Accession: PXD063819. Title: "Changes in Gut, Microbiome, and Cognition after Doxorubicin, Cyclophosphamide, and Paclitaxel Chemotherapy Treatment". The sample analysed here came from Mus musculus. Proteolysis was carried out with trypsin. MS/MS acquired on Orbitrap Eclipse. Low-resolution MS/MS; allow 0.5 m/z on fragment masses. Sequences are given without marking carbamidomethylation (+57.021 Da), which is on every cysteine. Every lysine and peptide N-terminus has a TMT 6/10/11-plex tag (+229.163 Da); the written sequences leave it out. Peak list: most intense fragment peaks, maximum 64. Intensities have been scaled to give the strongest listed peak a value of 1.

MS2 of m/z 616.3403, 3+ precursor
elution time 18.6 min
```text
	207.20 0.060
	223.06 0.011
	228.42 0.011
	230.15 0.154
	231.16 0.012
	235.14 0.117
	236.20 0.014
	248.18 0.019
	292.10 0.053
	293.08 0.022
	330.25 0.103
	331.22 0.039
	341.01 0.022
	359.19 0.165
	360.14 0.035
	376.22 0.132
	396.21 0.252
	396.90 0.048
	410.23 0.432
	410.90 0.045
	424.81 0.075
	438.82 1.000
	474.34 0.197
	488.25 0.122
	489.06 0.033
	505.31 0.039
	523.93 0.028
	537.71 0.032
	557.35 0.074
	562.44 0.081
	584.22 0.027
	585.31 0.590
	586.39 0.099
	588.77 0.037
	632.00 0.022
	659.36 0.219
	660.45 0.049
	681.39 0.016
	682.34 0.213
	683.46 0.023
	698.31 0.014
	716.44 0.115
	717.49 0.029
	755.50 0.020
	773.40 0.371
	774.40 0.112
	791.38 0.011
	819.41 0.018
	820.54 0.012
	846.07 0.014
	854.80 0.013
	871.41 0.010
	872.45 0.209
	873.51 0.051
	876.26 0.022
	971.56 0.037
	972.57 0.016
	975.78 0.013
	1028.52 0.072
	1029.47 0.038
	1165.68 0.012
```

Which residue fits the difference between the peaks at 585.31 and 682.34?
Difference 97.03, in line with proline (P) (residue mass 97.05).

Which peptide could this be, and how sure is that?
EPEPHGVVGGPGEK
P(correct): 99%
Not ruled out: n/a

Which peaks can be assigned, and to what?
438.82 is b6++, 585.31 is b3+, 410.23 is b5++, 773.40 is y6+, 659.36 is y4+, 682.34 is b4+, 872.45 is y7+, 359.19 is b1+, 376.22 is y1+, 488.25 is b7++ or y2-NH3+, 716.44 is y5+, 774.40 is y6+ isotope, 330.25 is y4++, 586.39 is b3+ isotope, 562.44 is y3+, 1028.52 is y9+, 873.51 is y7+ isotope, 660.45 is y4+ isotope, 505.31 is y2+, 1029.47 is y9+ isotope, 971.56 is y8+, 360.14 is b1+ isotope, 537.71 is b8++, 717.49 is y5+ isotope, 683.46 is b4+ isotope, 632.00 is y11++, 819.41 is b5+, 972.57 is y8+ isotope, 820.54 is b5+ isotope, 1165.68 is y10+

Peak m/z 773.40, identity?
What appears at m/z 773.40 is y6+, namely the last 6 residues (GGPGEK), charge 1+.